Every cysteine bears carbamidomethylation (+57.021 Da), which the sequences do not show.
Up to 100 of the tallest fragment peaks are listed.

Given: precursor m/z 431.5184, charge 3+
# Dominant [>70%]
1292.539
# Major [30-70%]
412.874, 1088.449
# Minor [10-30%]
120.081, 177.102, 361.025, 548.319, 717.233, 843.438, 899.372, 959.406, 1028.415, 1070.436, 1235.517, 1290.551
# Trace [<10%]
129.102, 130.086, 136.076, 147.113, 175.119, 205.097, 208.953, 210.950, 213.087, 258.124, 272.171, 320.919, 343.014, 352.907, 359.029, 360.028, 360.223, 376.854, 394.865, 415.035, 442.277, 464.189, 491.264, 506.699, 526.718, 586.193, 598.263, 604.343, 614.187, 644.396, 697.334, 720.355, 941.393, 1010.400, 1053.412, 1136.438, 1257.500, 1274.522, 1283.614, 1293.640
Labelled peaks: 120.081: imm(F), 136.076: imm(Y), 175.119: y1, 177.102: a2, 205.097: b2, 548.319: y4, 586.193: a6, 614.187: b6, 1070.436: y9-H2O, 1088.449: y9, 1235.517: y10, 1292.539: precursor
Candidates: {"GFEGGQMPLYR, carrying a calcium ion in place of two protons (+37.947 Da) at an undetermined site": 0.90}

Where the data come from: Digestion enzyme: trypsin. Which instrument? Orbitrap Fusion Lumos. Peaks come from MaxQuant's processed lists, in which most multiply charged fragments are given as 1+.